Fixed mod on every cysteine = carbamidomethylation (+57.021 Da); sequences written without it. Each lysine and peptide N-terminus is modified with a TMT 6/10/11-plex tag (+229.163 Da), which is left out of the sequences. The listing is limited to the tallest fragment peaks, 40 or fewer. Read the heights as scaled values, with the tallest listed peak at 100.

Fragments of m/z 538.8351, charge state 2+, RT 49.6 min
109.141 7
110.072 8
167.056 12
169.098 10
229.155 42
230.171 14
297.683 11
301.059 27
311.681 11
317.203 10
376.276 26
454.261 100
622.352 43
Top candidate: SHPALIPL
Certainty: firm
Theoretical neutral mass: 1075.6593 Da | Mass error: -3.4 ppm | Intensity explained: 74% | Backbone bonds with an ion: 4 of 7 | Measured neutral mass: 1075.656 Da
What each peak is: 110.072 imm(H) | 169.098 PA internal | 229.155 y2 | 230.171 whole tag | 311.681 b4 2+ | 317.203 b1 | 454.261 b2 | 622.352 b4

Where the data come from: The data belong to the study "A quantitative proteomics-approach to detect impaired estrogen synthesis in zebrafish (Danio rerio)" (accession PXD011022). The specimen is from Danio rerio. The sample: material: liver; time: 21 days exposure. Enzyme used for proteolysis: trypsin. Acquisition instrument: Q Exactive.